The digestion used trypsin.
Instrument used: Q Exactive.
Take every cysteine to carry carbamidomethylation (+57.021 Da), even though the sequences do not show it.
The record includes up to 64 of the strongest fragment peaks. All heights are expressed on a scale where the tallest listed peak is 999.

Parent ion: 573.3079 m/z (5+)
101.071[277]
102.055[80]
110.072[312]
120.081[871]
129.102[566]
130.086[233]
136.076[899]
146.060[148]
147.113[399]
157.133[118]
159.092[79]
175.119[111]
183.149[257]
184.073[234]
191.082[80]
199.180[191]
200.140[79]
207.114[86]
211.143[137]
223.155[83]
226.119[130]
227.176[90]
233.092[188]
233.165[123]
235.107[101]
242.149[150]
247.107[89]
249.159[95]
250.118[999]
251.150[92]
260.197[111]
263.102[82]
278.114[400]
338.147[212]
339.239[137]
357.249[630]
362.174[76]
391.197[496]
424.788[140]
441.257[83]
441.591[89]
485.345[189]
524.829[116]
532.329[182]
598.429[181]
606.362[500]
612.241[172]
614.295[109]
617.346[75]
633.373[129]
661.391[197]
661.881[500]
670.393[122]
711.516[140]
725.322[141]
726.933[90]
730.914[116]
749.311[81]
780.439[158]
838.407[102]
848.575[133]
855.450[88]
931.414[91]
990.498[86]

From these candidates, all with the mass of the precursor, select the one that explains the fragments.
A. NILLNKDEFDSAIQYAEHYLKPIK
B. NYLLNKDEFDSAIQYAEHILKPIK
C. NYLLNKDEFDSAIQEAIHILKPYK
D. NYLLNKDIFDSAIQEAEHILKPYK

Candidate B, NYLLNKDEFDSAIQYAEHILKPIK. Per candidate, the matched b and y ions number 5 for A, 15 for B, 7 for C and 3 for D.

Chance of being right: 99%
Marked peaks:
  147.11 y1
  260.20 y2
  357.25 y3
  485.35 y4
  598.43 y5
  711.52 y6
  848.58 y7
  424.79 y7^2+
  524.83 y9^2+
  606.36 y10^2+
  670.39 y11^2+
  726.93 y12^2+
  278.11 b2
  391.20 b3
  990.50 b8
  129.10 y1-H2O
  130.09 y1-NH3
  339.24 y3-H2O
  661.39 y11-H2O^2+
  661.88 y11-NH3^2+
  250.12 a2
  183.15 PI-CO internal
  199.18 LL-CO internal
  207.11 YA-CO internal
  211.14 PI internal
  223.16 HI-CO internal
  227.18 LL internal
  235.11 YA internal
  242.15 IQ internal
  251.15 HI internal
  263.10 FD internal
  338.15 AEH internal
  101.07 imm. Q
  102.06 imm. E
  110.07 imm. H
  120.08 imm. F
  136.08 imm. Y